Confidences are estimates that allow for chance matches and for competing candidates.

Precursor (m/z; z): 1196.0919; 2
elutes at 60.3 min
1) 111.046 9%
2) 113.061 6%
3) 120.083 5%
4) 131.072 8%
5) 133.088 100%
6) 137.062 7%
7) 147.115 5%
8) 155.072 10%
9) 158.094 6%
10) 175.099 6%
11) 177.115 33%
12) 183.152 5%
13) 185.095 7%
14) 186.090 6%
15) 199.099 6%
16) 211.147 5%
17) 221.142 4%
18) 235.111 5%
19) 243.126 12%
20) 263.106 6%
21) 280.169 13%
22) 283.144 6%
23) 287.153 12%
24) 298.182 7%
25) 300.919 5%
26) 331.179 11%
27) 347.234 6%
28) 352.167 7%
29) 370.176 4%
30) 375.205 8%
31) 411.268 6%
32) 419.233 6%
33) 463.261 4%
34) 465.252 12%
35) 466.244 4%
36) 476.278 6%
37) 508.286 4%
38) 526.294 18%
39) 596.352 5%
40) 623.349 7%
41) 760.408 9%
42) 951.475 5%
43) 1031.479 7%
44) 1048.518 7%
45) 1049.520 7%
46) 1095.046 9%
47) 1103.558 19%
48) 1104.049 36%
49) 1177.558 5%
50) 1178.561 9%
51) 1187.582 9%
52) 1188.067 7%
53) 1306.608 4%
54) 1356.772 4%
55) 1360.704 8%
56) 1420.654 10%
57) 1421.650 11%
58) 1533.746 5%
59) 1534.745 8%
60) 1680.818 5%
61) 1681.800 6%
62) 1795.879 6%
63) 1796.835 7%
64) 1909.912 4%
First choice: NAPSILDFLNEESSNHFETVK (0.99)
Modified residues: none | Calculated mass: 2390.1390 Da | Protein match: Histidine--tRNA ligase (hisS, A0AAW9JWI3) | Species: Carnobacterium maltaromaticum | Residues whose order the peaks leave open: N1-A2, S13-N15, T19-V20
Fragment assignments: 120.083 [F immonium], 147.115 [y1], 158.094 [a2], 186.090 [b2], 280.169 [int. PSI-18], 283.144 [b3], 298.182 [int. PSI], 347.234 [y3], 352.167 [b4-18], 370.176 [b4], 375.205 [int. FLN], 411.268 [int. PSIL], 465.252 [b5-18], 476.278 [y4], 526.294 [int. PSILD], 596.352 [b6], 623.349 [y5], 760.408 [y6], 1048.518 [y9], 1049.520 [y9 isotope], 1095.046 [y19-17^2], 1103.558 [y19^2], 1177.558 [y10], 1187.582 [precursor-17^2], 1306.608 [y11], 1420.654 [y12], 1421.650 [y12 isotope], 1533.746 [y13], 1534.745 [y13 isotope], 1680.818 [y14]

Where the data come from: Sample conditions: material: bacterial cells; medium: meat simulation medium; time: exponential growth phase. Cleavage enzyme: trypsin. These are HCD spectra acquired on Q Exactive HF-X.